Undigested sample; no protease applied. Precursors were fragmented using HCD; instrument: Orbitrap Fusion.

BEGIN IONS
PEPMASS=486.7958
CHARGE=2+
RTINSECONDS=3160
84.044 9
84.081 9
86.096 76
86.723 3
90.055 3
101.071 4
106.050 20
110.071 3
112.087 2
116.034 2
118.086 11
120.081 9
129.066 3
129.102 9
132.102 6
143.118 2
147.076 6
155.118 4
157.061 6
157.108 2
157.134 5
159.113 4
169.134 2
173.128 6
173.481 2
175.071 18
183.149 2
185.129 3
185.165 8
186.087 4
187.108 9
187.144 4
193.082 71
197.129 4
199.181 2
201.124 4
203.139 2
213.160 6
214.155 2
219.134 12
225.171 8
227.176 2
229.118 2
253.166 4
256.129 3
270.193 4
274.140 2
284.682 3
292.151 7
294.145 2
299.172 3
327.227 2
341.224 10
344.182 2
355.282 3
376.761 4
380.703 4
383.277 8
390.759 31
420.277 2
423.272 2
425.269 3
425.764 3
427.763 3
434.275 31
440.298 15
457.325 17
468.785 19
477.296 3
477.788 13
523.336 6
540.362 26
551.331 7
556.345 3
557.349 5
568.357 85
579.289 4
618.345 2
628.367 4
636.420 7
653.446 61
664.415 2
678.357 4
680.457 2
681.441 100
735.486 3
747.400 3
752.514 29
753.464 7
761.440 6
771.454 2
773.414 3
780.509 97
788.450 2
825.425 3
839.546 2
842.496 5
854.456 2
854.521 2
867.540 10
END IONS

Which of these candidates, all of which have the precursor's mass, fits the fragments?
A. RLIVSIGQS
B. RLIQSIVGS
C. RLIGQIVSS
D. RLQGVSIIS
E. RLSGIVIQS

Result: C, RLIGQIVSS.

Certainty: 99%
Explained peaks: {"Q-NH3 immonium": 84.044, "L/I immonium": 86.096, "Q immonium": 101.071, "y1": 106.050, "R-NH3 immonium": 112.087, "internal VS-CO": 159.113, "y2-H2O": 175.071, "internal IV-CO": 185.165, "internal GQ": 186.087, "internal VS": 187.108, "y2": 193.082, "internal LI-CO": 199.181, "internal IV": 213.160, "internal LI": 227.176, "b2-NH3": 253.166, "b2": 270.193, "y3-H2O": 274.140, "b5++": 284.682, "y3": 292.151, "internal IGQ": 299.172, "b6++": 341.224, "a3": 355.282, "b3": 383.277, "b7++": 390.759, "b4-NH3": 423.272, "b8-H2O++": 425.269, "b8-NH3++": 425.764, "b8++": 434.275, "b4": 440.298, "parent-H2O++": 477.788, "a5": 540.362, "b5-NH3": 551.331, "b5": 568.357, "a6": 653.446, "b6-NH3": 664.415, "b6": 681.441, "a7": 752.514, "b7": 780.509, "a8": 839.546, "b8": 867.540}